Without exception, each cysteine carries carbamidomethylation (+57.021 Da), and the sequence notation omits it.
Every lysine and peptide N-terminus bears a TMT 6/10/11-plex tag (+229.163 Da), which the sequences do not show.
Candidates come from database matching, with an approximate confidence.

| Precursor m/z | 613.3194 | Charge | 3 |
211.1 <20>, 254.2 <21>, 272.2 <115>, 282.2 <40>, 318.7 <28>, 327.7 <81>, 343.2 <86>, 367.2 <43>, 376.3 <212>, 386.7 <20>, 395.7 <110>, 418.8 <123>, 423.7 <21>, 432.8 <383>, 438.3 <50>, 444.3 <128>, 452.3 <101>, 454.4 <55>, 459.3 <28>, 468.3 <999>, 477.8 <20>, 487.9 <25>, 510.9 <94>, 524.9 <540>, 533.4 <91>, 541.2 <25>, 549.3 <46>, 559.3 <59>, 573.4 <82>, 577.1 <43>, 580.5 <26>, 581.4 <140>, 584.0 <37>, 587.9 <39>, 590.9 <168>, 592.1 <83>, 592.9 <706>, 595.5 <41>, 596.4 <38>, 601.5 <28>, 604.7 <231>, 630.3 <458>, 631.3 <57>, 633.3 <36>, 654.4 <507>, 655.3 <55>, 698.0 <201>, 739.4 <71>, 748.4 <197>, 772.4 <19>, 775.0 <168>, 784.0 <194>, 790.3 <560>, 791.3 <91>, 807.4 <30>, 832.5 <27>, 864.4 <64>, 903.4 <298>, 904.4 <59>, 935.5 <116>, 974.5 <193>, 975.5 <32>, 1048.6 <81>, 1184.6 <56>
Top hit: AHSEPLALCGETAPR
Confidence: 99%
Modifications: only the fixed ones | Error: +0.5 ppm | Intensity explained: 85% | Bond coverage: 12 of 14 | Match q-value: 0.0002 | Source protein: DDB1- and CUL4-associated factor 15 (DCAF15, Q66K64) | Observed mass: 1836.936 Da | Order not shown by the fragments: A1-H2, S3-E4
Assigned peaks:
b7 2+	468.3
y11 2+	592.9
y7	790.3
b8 2+	524.9
b4	654.4
y6	630.3
b6 2+	432.8
y8	903.4
b9 2+	604.7
b5 2+	376.3
b11 2+	698.0
b12 2+	748.4
b13 2+	784.0
y9	974.5
b13-H2O 2+	775.0
y4	444.3
b7	935.5
y2	272.2
y7 2+	395.7
y8 2+	452.3
y7 13C	791.3
y3	343.2
y5	573.4
b4 2+	327.7
b8	1048.6
b12-H2O 2+	739.4
b6	864.4
y8 13C	904.4
y6 13C	631.3
y11	1184.6
b4 13C	655.3
b2	438.3
y11-H2O 2+	584.0
b10 2+	633.3
y9 13C	975.5
b7-H2O 2+	459.3
b14 2+	832.5
y9 2+	487.9
y7-H2O	772.4

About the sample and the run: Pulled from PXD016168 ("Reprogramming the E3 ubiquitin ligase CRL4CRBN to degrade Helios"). In terms of species, the sample is from Homo sapiens. The sample: run type: fraction series; strain: Jurkat; material: cells; health: T-cell acute lymphoblastic leukemia cell line; time: 4 hours; tmt channels: vehicle (DMSO) x3, ALV1 1 µM, ALV2 1 µM; fraction: 5. The digesting enzyme was trypsin. Instrument and fragmentation method: Orbitrap Fusion Lumos, CID. Fragment m/z values are accurate only to about 0.5.